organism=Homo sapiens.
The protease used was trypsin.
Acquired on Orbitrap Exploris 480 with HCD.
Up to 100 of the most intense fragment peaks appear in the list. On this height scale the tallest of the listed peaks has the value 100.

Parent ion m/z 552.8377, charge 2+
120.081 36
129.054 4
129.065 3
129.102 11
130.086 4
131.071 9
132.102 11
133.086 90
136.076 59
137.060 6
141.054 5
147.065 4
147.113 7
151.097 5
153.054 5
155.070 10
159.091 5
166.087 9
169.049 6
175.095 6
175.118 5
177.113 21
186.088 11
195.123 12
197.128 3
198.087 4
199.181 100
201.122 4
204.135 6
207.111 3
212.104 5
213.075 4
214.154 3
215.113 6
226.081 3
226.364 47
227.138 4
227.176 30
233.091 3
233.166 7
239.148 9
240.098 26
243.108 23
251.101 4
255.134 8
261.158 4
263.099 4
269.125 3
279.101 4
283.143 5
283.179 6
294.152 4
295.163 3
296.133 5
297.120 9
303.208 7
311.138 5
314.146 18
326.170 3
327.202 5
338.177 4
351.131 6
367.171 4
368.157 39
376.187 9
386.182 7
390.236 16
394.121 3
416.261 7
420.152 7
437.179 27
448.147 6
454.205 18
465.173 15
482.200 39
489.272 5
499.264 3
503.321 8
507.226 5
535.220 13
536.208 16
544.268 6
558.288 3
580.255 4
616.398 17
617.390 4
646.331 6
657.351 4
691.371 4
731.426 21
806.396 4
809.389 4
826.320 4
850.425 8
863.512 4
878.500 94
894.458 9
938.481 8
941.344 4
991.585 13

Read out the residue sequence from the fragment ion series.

The uncharged mass of the precursor at m/z 552.8377 (2+) is 1103.661 Da.

The y-ion series, read from the C-terminus, with a start of 19.018 (water plus a proton):
y1 147.113: +128.095 = K
y2 204.135: +57.022 = G
y3 303.208: +99.073 = V
y4 390.236: +87.028 = S
y5 503.321: +113.085 = L/I
y6 616.398: +113.077 = L/I
y7 731.426: +115.028 = D
y8 878.500: +147.074 = F
y9 991.585: +113.085 = L/I
From the last y ion to the intact peptide (MH+): 113.08 = L/I

b ions, from the N-terminus, starting at a proton (1.007):
b2 227.176: +226.169 = a gap consistent with L/I + L/I
b4 489.272: +262.096 = maybe D + F, or M + M; order not shown

IIFDLLSVGK, calculated mass 1103.659 Da, is the peptide that was matched. Note that the steps do not separate L from I.

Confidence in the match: 0.99
Explained peaks:
* 120.081 = Imm-F
* 129.102 = y1-18
* 130.086 = y1-17
* 147.113 = y1
* 199.181 = a2
* 204.135 = y2
* 227.176 = b2
* 303.208 = y3
* 376.187 = int IFD
* 390.236 = y4
* 489.272 = b4
* 503.321 = y5
* 616.398 = y6
* 731.426 = y7
* 878.500 = y8
* 991.585 = y9